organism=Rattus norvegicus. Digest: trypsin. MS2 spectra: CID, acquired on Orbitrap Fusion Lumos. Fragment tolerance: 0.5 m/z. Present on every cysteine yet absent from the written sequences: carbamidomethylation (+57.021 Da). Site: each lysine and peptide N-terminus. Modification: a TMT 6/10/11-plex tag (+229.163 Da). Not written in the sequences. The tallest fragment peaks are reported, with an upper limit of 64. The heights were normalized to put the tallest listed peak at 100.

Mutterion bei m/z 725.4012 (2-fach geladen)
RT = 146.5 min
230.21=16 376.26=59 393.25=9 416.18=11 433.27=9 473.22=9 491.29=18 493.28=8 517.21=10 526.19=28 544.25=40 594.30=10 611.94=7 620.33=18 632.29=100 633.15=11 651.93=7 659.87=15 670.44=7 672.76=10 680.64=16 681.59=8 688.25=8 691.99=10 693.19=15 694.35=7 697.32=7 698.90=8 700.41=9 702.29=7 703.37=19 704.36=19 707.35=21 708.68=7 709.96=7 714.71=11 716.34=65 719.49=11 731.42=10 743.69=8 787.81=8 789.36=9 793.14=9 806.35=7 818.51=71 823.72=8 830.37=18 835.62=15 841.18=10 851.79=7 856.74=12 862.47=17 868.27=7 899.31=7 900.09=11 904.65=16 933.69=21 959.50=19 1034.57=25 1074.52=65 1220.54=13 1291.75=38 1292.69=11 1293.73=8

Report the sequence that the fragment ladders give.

The precursor at m/z 725.4012 with charge 2+ has a neutral mass of 1448.788 Da.

y ladder from the C-terminus, baseline water + proton = 19.018:
y1 376.26: +357.24 = K(+229.16)
y2 491.29: +115.03 = D
y3 620.33: +129.04 = E
y4 719.49: +99.16 = V
y5 818.51: +99.02 = V
y7 1034.57: +216.06 = a gap consistent with D + T, or E + S
From the end of the y ladder to the whole peptide (MH+): 415.23 = W with the terminal +229.16

b-ion ladder, read starting at the N-terminus, from a single proton (1.007):
b1 416.18: +415.17 = W with the terminal +229.16
b2 517.21: +101.03 = T
b3 632.29: +115.08 = D
b4 731.42: +99.13 = V
b5 830.37: +98.95 = V
b6 959.50: +129.13 = E
b7 1074.52: +115.02 = D
Subtracting water and the last b ion from MH+: 357.26 = K(+229.16)

Sequence matched: WTDVVEDK (theoretical mass 1448.792 Da).

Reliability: very strong
Annotation:
  376.26 y(1)
  416.18 b(1)
  473.22 y(2)-18
  491.29 y(2)
  517.21 b(2)
  620.33 y(3)
  632.29 b(3)
  633.15 b(3) iso1
  702.29 y(4)-17
  703.37 a(4)
  716.34 precursor-18^2
  719.49 y(4)
  731.42 b(4)
  818.51 y(5)
  830.37 b(5)
  959.50 b(6)
  1034.57 y(7)
  1074.52 b(7)